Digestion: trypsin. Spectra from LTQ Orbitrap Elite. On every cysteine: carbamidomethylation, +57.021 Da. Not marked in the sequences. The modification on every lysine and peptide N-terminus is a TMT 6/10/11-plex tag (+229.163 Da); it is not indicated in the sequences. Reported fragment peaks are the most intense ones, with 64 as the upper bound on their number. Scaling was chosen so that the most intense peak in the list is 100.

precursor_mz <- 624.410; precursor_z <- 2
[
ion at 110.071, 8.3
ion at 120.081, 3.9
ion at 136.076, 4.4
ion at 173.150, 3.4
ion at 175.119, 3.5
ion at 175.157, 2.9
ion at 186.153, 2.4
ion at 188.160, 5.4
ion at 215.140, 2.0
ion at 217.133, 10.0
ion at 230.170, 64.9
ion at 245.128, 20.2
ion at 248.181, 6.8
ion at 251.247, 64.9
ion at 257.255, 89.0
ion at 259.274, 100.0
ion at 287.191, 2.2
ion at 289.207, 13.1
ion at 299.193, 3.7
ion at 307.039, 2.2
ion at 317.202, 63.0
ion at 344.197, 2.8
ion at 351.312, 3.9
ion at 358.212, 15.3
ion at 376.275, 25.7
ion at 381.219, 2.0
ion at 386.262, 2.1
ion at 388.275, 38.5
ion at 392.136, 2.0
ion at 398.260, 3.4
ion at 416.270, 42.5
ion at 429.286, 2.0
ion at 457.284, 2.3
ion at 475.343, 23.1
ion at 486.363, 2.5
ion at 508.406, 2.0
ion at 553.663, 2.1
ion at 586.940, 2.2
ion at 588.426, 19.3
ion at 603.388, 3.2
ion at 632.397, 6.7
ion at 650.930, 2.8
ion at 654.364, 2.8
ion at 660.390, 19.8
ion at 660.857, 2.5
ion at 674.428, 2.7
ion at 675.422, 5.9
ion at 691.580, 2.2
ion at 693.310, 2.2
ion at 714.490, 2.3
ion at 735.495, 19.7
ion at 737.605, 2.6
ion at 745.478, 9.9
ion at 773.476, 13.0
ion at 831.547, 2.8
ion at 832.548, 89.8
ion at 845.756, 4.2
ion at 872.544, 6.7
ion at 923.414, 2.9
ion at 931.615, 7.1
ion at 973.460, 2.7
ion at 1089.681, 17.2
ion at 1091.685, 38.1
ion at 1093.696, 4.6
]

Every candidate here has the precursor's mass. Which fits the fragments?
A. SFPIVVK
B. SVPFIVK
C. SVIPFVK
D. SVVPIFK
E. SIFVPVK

SVPFIVK, candidate B.

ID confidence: 0.99
Ion assignments:
376.28,y1
475.34,y2
588.43,y3
735.50,y4
832.55,y5
931.62,y6
317.20,b1
416.27,b2
660.39,b4
773.48,b5
872.54,b6
398.26,b2-H2O
289.21,a1
388.28,a2
632.40,a4
745.48,a5
217.13,int PF-CO
245.13,int PF
344.20,int VPF
358.21,int PFI
457.28,int VPFI
120.08,immonium F
230.17,whole tag